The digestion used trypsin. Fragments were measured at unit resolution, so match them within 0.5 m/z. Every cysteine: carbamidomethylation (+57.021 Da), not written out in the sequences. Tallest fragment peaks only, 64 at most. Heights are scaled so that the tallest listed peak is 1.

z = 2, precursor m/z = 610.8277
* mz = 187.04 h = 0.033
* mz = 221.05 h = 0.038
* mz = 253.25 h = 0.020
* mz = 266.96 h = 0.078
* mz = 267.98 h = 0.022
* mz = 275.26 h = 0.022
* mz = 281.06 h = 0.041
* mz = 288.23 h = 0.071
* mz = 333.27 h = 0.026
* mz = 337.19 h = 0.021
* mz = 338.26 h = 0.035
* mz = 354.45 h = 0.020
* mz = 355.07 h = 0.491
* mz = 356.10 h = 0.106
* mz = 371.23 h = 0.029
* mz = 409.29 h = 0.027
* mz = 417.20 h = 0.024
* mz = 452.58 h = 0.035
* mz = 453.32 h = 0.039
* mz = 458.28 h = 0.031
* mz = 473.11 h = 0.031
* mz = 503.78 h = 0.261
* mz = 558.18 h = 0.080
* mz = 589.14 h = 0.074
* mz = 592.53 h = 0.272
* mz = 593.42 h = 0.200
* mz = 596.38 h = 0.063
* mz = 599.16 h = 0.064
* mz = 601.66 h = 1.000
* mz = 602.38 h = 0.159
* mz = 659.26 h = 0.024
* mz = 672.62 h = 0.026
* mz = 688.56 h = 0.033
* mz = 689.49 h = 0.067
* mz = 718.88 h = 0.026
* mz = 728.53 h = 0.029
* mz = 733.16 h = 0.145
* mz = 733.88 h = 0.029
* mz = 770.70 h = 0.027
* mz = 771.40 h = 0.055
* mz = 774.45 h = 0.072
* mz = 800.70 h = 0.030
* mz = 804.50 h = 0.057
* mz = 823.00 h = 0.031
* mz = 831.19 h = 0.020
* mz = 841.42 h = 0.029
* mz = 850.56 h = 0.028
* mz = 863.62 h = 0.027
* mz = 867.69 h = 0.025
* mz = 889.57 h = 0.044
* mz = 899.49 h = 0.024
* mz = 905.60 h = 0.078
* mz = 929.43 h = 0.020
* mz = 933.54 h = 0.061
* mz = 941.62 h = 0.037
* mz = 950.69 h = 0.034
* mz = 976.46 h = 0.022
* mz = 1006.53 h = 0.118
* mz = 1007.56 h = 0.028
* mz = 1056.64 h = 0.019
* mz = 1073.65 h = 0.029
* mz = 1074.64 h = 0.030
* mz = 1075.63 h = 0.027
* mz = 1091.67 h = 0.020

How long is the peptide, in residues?
A total of 11 residues.

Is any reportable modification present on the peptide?
No modification to report.

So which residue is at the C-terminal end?
Arginine, written R.

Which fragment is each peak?
453.32: y8^2, 503.78: y9^2, 601.66: precursor-H2O^2, 689.49: y6, 933.54: b9, 1006.53: y9, 1007.56: y9+i

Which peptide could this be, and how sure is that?
TITTDSGKEIR 0.99

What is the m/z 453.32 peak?
mz=453.32; ion=y8^2; description=the last 8 residues (TDSGKEIR), charge 2+

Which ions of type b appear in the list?
b9.

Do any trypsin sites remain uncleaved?
1, on the C-terminal side of K8.

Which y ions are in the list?
y6, y8 and y9.